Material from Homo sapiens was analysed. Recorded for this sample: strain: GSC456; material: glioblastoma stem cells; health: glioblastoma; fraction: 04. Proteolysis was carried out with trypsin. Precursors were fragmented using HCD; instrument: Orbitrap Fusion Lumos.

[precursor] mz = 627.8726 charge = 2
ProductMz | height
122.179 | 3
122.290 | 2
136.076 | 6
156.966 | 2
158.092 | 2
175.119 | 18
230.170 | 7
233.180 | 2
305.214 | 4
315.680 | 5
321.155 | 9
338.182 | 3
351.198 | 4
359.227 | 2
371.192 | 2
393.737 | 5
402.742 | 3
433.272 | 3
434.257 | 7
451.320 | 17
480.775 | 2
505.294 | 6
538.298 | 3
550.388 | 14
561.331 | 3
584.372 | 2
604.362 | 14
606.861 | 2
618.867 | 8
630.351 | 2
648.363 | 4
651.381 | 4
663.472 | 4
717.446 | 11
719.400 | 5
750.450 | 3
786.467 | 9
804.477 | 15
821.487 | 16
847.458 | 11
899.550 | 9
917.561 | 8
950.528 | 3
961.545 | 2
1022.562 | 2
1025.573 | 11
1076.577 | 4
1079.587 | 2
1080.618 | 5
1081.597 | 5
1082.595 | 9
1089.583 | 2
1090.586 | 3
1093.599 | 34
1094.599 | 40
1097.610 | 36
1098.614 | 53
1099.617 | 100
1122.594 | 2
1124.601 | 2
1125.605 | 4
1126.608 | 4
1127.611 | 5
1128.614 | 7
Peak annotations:
y1	175.12
y2	338.18
y4	538.30
y5	651.38
y6	750.45
y7	821.49
b1	434.26
b2	505.29
b3	604.36
b4	717.45
b5	804.48
b6	917.56
b7	1080.62
y1-NH3	158.09
y2-NH3	321.16
b5-H2O	786.47
b6-H2O	899.55
p-H2O^2+	618.87
imm(Y)	136.08
cleaved tag	305.21
Proposed peptide: (tmtpro)-EAVLSLYR (very high)
Mods: a TMTpro tag on the N-terminus | Chemical formula: C51[13C]7H96N12[15N]2O16 | Monoisotopic mass: 1253.7304 Da | Matched intensity: 27% | Protein match: Mitochondrial ribosome and complex I assembly factor AltMIEF1 (MIEF1, L0R8F8) | Species: Homo sapiens